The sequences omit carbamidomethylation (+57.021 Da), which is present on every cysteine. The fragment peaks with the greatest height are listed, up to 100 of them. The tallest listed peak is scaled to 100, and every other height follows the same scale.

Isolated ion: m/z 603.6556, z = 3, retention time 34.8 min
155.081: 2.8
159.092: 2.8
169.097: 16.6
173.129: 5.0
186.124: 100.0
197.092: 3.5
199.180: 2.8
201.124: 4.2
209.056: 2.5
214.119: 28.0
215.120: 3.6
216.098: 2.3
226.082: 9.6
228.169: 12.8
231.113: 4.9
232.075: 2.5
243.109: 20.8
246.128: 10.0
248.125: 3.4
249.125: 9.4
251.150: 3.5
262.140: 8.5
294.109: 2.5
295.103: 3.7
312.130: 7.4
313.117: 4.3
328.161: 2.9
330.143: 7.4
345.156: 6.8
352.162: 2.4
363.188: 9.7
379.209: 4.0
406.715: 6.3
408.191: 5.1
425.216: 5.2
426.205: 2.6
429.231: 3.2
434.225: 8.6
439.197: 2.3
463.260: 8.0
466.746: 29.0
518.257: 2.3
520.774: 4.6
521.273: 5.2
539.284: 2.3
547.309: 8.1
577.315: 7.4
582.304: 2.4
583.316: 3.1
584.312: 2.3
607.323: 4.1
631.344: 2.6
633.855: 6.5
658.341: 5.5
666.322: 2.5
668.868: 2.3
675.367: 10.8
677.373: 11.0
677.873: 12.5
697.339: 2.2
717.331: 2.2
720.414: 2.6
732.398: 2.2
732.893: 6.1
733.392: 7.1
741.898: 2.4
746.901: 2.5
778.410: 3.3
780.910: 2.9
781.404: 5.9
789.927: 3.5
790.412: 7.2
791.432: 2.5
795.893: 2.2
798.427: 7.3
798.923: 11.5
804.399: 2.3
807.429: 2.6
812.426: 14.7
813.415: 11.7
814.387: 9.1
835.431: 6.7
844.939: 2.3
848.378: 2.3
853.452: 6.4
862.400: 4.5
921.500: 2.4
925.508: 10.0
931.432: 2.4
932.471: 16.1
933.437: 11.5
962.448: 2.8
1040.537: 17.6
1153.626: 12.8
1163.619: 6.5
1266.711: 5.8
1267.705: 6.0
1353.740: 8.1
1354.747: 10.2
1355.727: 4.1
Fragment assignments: 262.140 = y2+ +DK, 363.188 = y3+ +T, 434.225 = y4+ +A, 547.309 = y5+ +L, 675.367 = y6+ +Q, 812.426 = y7+ +H, 406.715 = y7++, 925.508 = y8+ +L, 463.260 = y8++, 1040.537 = y9+ +D, 520.774 = y9++, 1153.626 = y10+ +L, 577.315 = y10++, 1266.711 = y11+ +L, 633.855 = y11++, 1353.740 = y12+ +S, 677.373 = y12++, 798.427 = y14++ +NQ, 214.119 = b2+ +NV, 328.161 = b3+ +N, 658.341 = y6-NH3+, 732.398 = y13-H2O++, 732.893 = y13-NH3++, 197.092 = b2-NH3+, 439.197 = b4-NH3+, 186.124 = a2+, 173.129 = internal-SL-CO, 201.124 = internal-SL, 216.098 = internal-QS, 243.109 = internal-NQ, 251.150 = internal-LH, 312.130 = internal-NQS-H2O, 330.143 = internal-NQS, 379.209 = internal-LHQ, 215.120 = b2+ isotope, 521.273 = y9++ isotope, 677.873 = y12++ isotope, 733.392 = y13-NH3++ isotope, 798.923 = y14++ isotope, 1267.705 = y11+ isotope, 1354.747 = y12+ isotope
Likeliest peptide: NVNQSLLDLHQLATDK
Posterior probability: 0.99
Molecular formula: C77H129N23O27; Monoisotopic mass: 1807.9428 Da; Error: +1.2 ppm; Cleavages seen: 13 of 15; Measured neutral mass: 1807.945 Da

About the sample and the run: Species sampled: Equus caballus. Conditions of this sample: material: seminal plasma. Protein digestion was performed with trypsin. The mass spectrometer used was Q Exactive HF, with HCD as the fragmentation method.